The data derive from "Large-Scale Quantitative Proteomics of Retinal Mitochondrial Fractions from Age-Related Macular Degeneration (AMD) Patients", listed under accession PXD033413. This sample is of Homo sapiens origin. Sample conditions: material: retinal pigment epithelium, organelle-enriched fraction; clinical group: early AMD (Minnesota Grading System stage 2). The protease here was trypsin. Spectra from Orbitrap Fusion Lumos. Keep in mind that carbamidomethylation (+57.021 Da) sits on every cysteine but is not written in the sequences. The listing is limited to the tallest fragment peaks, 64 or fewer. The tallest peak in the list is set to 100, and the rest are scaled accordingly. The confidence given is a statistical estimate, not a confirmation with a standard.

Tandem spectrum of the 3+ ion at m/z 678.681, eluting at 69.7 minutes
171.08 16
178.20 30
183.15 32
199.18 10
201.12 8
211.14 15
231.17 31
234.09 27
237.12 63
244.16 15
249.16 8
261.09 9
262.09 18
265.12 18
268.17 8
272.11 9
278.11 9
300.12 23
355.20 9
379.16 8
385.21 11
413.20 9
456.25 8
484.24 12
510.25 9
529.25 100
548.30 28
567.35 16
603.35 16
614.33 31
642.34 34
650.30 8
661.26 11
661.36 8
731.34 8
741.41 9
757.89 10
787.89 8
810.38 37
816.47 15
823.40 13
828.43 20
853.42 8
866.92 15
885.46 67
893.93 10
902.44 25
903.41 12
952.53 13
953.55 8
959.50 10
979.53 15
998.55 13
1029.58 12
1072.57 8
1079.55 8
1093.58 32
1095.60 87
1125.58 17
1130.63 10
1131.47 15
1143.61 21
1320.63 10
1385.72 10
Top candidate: ASMENQPHSKPLPSDIAVI, strong
PTMs: none; Theoretical neutral mass: 2033.0252 Da; Intensity explained: 12%; Cleavages seen: 5 of 18; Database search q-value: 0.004
Ion assignments: 231.17 -> y2 | 661.26 -> b6 | 1320.63 -> b12 | 810.38 -> b15++ | 866.92 -> b16++ | 902.44 -> b17++ | 272.11 -> b3-H2O | 893.93 -> b17-NH3++